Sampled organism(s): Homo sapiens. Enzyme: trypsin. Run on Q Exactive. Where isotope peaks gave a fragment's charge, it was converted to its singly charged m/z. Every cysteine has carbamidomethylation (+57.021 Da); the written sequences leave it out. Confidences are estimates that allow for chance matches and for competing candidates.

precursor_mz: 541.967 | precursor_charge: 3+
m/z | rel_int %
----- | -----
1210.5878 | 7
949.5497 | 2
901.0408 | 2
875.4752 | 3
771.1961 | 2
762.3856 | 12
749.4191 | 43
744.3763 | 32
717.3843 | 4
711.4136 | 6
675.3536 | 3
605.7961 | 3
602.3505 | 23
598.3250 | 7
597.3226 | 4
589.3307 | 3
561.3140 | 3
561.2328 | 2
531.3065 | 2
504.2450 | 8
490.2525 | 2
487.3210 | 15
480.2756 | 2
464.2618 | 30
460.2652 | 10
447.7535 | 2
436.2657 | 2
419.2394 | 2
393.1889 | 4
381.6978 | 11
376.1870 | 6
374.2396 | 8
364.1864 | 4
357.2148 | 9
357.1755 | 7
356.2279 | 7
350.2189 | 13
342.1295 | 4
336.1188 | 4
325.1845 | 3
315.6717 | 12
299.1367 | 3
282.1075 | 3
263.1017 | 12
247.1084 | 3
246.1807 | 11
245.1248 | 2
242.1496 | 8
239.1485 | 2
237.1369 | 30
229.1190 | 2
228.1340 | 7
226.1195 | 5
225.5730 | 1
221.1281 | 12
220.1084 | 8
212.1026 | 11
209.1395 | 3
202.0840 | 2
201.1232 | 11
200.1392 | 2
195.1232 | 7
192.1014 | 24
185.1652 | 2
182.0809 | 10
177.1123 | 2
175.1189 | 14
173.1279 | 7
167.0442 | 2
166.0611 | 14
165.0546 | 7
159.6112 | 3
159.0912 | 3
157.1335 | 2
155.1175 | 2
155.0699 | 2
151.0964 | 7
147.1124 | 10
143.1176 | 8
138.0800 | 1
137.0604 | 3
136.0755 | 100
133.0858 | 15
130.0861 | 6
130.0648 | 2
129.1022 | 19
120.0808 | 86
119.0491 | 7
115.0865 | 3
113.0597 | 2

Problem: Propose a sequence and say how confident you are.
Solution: VHINPNSLFDIQVK - 0.99

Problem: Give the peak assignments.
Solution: 120.0808 immonium F, 129.1022 y1-H2O, 130.0861 y1-NH3, 147.1124 y1, 173.1279 internal SL-CO, 200.1392 internal IN-CO, 201.1232 internal SL, 202.0840 internal NS, 209.1395 a2, 212.1026 internal NP, 228.1340 internal IN, 229.1190 internal DI, 237.1369 b2, 242.1496 internal IQ, 246.1807 y2, 263.1017 internal FD, 299.1367 internal PNS, 325.1845 internal INP, 350.2189 b3, 356.2279 y3-H2O, 357.1755 internal DIQ, 357.2148 y3-NH3, 374.2396 y3, 376.1870 internal LFD, 381.6978 b7 2+, 436.2657 a4, 464.2618 b4, 487.3210 y4, 504.2450 internal FDIQ, 561.3140 b5, 602.3505 y5, 675.3536 b6, 744.3763 b7-H2O, 749.4191 y6, 762.3856 b7, 875.4752 b8

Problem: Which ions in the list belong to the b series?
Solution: b2, b3, b4, b5, b6, b7 and b8.

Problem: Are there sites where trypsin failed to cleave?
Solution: No missed sites.